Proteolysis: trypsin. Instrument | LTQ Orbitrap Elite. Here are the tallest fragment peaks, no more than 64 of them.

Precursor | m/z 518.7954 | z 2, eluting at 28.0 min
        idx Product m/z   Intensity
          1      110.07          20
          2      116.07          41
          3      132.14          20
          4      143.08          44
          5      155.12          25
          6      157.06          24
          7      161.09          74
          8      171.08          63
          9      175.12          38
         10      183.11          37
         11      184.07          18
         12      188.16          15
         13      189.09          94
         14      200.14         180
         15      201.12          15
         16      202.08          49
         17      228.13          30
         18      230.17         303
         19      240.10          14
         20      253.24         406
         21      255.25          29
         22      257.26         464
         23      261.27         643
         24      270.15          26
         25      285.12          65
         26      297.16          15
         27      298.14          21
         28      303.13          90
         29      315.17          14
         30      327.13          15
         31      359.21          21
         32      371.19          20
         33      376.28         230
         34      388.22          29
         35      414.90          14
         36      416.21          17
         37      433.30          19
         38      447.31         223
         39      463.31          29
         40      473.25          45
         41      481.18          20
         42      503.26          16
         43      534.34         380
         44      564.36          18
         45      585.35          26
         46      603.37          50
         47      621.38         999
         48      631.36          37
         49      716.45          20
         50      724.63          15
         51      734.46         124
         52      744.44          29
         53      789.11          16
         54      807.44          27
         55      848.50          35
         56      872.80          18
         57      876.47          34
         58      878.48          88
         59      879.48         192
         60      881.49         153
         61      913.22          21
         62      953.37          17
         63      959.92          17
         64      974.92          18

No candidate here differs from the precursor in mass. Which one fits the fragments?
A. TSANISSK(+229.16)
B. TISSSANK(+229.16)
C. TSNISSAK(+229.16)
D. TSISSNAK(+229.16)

C = TSNISSAK(+229.16). Ion types: b and y; matched: 4 for A, 1 for B, 9 for C and 4 for D.

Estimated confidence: confident, 99%
Marked peaks: 161.09 = a2 | 171.08 = b2-18 | 183.11 = int. IS-18 | 184.07 = int. SN-18 | 189.09 = b2 | 200.14 = int. NI-28 | 201.12 = int. IS | 202.08 = int. SN | 228.13 = int. NI | 230.17 = tag ion | 285.12 = b3-18 | 297.16 = int. SNI-18 | 303.13 = b3 | 315.17 = int. SNI | 376.28 = y1 | 388.22 = a4 | 416.21 = b4 | 447.31 = y2 | 534.34 = y3 | 603.37 = y4-18 | 621.38 = y4 | 716.45 = y5-18 | 734.46 = y5 | 848.50 = y6